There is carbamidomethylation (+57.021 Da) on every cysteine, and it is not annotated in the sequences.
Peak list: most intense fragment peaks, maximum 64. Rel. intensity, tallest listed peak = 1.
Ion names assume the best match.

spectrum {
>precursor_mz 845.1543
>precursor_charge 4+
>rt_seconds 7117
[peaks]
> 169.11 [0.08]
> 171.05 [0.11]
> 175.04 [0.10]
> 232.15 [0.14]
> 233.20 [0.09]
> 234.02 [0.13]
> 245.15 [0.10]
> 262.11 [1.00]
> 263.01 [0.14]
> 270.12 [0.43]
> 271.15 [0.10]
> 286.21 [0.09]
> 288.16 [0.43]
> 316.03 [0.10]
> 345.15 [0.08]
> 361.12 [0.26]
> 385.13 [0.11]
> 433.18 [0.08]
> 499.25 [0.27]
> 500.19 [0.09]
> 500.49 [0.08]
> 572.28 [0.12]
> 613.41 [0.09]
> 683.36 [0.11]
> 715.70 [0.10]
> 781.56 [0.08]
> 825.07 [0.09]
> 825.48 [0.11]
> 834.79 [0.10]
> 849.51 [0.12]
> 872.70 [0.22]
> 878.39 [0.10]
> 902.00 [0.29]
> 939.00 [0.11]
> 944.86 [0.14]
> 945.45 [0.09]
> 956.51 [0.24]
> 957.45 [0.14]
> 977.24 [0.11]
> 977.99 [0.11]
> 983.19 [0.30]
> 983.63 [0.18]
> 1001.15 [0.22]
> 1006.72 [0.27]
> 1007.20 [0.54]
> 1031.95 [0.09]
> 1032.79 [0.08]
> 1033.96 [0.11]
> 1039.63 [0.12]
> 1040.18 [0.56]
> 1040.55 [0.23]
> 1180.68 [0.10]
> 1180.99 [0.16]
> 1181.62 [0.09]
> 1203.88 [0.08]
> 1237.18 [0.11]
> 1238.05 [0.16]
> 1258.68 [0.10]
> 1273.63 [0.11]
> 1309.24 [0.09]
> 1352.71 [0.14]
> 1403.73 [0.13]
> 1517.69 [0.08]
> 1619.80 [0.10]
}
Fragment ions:
mz,ion
175.04,y1 +R
288.16,y2 +L
499.25,y4 +PN
683.36,y6 +AI
956.51,y8 +LC
1403.73,y12
878.39,y15^2 +HTL
977.99,y17^2 +SL
1237.18,y21^2
825.07,y21^3
983.19,y26^3
1006.72,y27^3 +A
1039.63,y28^3 +V
262.11,b2 +TC
361.12,b3 +V
270.12,y2-18
234.02,a2
500.19,y4 isotope
957.45,y8 isotope
Candidate peptides:
#1 TCVADESAAN[+0.9840]CDKSLHTLFGDKLCAIPNLR [80%]
#2 TCVADESAANCDKSLHTLFGDKLCAIPN[+0.9840]LR [5%]
These differ only in where the modification sits.
From protein: Albumin (Alb, P07724)
Protein positions: 76-105
Protein's organism: Mus musculus
Measured neutral mass: 3376.588 Da

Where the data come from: The sample comes from Mus musculus. Digestion was done with trypsin. The fragment scans are low resolution (about ±0.5 m/z).